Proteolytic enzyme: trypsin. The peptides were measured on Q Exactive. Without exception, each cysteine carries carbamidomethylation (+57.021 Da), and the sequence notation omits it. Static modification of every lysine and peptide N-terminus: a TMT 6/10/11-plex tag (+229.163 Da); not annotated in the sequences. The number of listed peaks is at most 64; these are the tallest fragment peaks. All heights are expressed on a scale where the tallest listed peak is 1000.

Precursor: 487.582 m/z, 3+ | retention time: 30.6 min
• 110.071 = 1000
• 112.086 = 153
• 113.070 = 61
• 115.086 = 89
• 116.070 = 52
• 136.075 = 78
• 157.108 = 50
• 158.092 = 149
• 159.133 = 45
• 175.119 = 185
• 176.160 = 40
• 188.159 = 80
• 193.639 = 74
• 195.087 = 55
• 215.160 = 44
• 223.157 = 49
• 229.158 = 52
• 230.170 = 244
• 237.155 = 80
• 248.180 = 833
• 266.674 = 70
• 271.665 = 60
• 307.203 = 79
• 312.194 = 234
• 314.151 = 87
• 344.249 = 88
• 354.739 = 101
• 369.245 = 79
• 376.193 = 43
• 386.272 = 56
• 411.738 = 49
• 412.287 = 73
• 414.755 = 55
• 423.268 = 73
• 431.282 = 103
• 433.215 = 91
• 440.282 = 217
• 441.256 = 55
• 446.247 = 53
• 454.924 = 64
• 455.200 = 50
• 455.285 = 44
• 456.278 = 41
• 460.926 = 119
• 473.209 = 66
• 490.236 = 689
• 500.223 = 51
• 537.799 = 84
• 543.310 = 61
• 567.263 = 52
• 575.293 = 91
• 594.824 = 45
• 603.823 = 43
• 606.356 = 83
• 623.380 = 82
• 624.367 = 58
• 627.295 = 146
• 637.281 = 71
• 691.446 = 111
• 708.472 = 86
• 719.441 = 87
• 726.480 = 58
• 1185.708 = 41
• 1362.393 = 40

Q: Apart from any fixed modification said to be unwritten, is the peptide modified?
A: Yes, as follows: phosphorylation on S4.

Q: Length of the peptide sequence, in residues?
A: Residue count: 12.

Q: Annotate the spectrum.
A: y1 = 175.119, y4 = 376.193, y5 = 433.215, y6 = 490.236, y7 = 627.295, y7 2+ = 314.151, b1 = 386.272, b1 2+ = 193.639, b2 2+ = 229.158, y1-H2O = 157.108, y1-NH3 = 158.092, y6-NH3 = 473.209, b2-NH3 = 440.282, b4-H3PO4 = 623.380, b4-H3PO4 2+ = 312.194, b9-H3PO4 2+ = 537.799, b11-H3PO4 2+ = 594.824, precursor-H3PO4 3+ = 454.924, int(HG) = 195.087, immonium H = 110.071, immonium R-NH3 = 112.086, whole tag = 230.170

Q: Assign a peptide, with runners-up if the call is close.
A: {"RAPS(ph)IHGGSGGR": "99%"}

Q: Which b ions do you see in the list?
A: b1 and b2.

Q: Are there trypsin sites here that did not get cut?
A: Yes, 1: after R1.

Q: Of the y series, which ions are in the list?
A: y1, y4, y5, y6 and y7.